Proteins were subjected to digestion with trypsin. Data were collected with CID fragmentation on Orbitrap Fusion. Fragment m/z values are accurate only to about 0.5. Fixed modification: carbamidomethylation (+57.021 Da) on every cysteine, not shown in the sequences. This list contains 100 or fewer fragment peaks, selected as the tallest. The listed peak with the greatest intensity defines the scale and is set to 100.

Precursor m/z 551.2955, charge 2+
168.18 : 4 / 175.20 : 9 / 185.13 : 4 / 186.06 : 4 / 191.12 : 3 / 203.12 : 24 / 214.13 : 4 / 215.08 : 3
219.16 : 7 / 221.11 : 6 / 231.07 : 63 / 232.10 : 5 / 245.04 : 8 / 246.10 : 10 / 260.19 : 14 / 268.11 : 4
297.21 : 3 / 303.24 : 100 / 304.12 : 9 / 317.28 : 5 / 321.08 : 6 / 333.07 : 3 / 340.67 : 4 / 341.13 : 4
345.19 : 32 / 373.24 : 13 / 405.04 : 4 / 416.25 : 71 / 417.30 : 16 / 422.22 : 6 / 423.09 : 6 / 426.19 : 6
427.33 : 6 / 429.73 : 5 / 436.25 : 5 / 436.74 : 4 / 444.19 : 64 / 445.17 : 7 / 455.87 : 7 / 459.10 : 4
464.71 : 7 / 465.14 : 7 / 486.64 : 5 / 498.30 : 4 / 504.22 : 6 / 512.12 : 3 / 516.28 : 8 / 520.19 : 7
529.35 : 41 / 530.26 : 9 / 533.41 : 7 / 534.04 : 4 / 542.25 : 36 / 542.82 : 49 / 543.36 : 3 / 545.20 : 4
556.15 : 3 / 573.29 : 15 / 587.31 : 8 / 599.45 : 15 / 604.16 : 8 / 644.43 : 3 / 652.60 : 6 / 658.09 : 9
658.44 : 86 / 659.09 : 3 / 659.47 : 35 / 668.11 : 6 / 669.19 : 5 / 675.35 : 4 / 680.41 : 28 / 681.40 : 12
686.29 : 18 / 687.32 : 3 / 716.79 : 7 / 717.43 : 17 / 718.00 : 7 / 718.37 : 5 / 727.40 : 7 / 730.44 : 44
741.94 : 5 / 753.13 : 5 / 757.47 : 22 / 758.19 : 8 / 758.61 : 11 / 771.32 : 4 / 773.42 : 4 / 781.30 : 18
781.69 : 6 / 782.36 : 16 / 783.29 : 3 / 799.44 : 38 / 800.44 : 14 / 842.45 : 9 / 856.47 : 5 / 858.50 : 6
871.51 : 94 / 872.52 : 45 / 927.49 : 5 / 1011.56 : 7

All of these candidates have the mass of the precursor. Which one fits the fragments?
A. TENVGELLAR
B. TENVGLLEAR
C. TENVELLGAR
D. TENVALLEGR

The peptide is TENVELLGAR (C). b and y ions that find a matching peak: 11 for A, 12 for B, 17 for C and 11 for D.

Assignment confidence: near certain
Peak identities:
| m/z | ion |
|---|---|
| 175.20 | y1 |
| 203.12 | a2 |
| 231.07 | b2 |
| 246.10 | y2 |
| 303.24 | y3 |
| 345.19 | b3 |
| 416.25 | y4 |
| 417.30 | y4 iso1 |
| 426.19 | b4-H2O |
| 444.19 | b4 |
| 445.17 | b4 iso1 |
| 529.35 | y5 |
| 530.26 | y5 iso1 |
| 542.25 | p-H2O(2+) |
| 573.29 | b5 |
| 658.44 | y6 |
| 686.29 | b6 |
| 687.32 | b6 iso1 |
| 757.47 | y7 |
| 799.44 | b7 |
| 800.44 | b7 iso1 |
| 856.47 | b8 |
| 871.51 | y8 |
| 872.52 | y8 iso1 |
| 927.49 | b9 |